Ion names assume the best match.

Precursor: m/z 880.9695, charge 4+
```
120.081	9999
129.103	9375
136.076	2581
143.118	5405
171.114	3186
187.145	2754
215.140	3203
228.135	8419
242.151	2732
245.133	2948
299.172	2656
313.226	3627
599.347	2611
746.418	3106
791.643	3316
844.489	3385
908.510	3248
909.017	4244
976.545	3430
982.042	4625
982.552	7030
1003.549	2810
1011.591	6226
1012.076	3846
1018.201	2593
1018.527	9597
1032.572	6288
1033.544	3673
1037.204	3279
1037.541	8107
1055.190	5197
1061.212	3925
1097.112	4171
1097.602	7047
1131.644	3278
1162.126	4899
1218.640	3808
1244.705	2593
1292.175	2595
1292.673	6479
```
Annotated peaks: 599.347 y(5), 746.418 y(6), 1003.549 y(8), 1131.644 y(9), 908.510 y(15)++, 982.042 y(16)++, 1032.572 y(17)++, 1097.112 y(18)++, 1218.640 y(20)++, 1292.175 y(21)++, 1018.201 y(26)+++, 1037.204 y(27)+++, 171.114 b(2), 228.135 b(3), 143.118 a(2), 242.151 internal AGI, 299.172 internal GIAG, 120.081 imm F, 909.017 y(15)++ iso1, 1037.541 y(27)+++ iso1, 1292.673 y(21)++ iso1
Rank 1: VAGIAGPGDSLFNEETFETLEVLKEKFPDLVR [90%]
Mods: none | Theoretical neutral mass: 3519.8137 Da | Mass error: +10.0 ppm | Share of listed intensity explained: 51% | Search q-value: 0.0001 | Source protein: FeMo cofactor biosynthesis protein NifB (MMP0658, Q6LZH0) | Location: 87-118

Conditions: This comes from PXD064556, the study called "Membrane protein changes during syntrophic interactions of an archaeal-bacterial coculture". Organisms in this study: Nitratidesulfovibrio vulgaris str. Hildenborough and Methanococcus maripaludis S2. The sample: treatment: monoculture; material: whole cells; medium: CCMA medium, anaerobic, 37 °C; time: stationary phase. Cleaved with trypsin. MS instrument: Orbitrap Exploris 480 | fragmentation: HCD.